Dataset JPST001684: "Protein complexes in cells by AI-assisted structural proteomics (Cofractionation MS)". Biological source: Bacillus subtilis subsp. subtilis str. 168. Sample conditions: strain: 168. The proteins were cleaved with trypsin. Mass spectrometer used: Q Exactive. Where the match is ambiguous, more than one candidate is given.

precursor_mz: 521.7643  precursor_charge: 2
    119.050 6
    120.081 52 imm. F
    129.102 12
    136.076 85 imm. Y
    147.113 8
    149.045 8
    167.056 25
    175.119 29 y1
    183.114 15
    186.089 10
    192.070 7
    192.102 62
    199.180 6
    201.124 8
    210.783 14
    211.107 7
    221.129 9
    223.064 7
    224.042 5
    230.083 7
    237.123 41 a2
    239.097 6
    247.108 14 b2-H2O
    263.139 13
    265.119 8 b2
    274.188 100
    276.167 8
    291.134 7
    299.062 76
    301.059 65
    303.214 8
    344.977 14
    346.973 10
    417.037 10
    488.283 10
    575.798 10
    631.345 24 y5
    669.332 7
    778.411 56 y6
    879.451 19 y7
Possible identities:
  YTFEVDIR (98%)
Chemical formula: C48H71N11O15
Theoretical neutral mass: 1041.5131 Da
Share of listed intensity explained: 37%
Cleavages seen: 4 of 7
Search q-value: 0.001
Source protein: Large ribosomal subunit protein uL23 (rplW, A0A8I2B8S8)
Residues: 26-33
Species: Bacillus subtilis
Order taken from the database: E4-I7